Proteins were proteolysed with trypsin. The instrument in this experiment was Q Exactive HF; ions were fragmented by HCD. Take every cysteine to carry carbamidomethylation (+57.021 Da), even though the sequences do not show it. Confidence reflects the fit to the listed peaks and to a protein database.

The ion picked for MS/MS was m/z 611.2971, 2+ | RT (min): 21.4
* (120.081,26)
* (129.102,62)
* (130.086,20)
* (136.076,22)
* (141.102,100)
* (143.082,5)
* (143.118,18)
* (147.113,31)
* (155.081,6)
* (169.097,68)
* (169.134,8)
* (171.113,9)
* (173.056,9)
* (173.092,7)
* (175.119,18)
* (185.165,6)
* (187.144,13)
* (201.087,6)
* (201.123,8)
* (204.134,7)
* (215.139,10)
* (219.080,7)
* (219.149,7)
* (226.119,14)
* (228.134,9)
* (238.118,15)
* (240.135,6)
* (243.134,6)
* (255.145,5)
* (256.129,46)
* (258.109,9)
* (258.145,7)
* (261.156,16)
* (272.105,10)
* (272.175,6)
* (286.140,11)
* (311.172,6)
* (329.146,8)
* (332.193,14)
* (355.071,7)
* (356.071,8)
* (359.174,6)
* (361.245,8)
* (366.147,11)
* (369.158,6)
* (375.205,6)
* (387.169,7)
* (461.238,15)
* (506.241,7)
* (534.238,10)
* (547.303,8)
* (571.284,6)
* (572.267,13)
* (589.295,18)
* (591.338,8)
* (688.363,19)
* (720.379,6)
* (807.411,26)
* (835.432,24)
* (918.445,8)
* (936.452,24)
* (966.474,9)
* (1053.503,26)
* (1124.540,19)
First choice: DGLESETETLK [secure, 99%]
Modified residues: none
Explained intensity: 23%
Cleavages seen: 7 of 10
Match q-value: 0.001
Order not shown by the fragments: D1-G2, T7-E8, T9-L10
Fragment assignments: y(1)-18 129.102, y(1)-17 130.086, y(1) 147.113, b(2) 173.056, a(3) 258.145, b(3) 286.140, y(3) 361.245, y(5) 591.338, y(6) 720.379, y(7) 807.411, y(8)-18 918.445, y(8) 936.452
Probable second peptide in the scan: PASMFVQEANK [z=2] - b(2) 169.097, b(3) 256.129, y(2) 261.156, y(3) 332.193, b(4) 387.169, y(4) 461.238, b(5) 534.238, y(5) 589.295, y(6) 688.363, y(7) 835.432, y(8) 966.474, y(9) 1053.503, y(10) 1124.540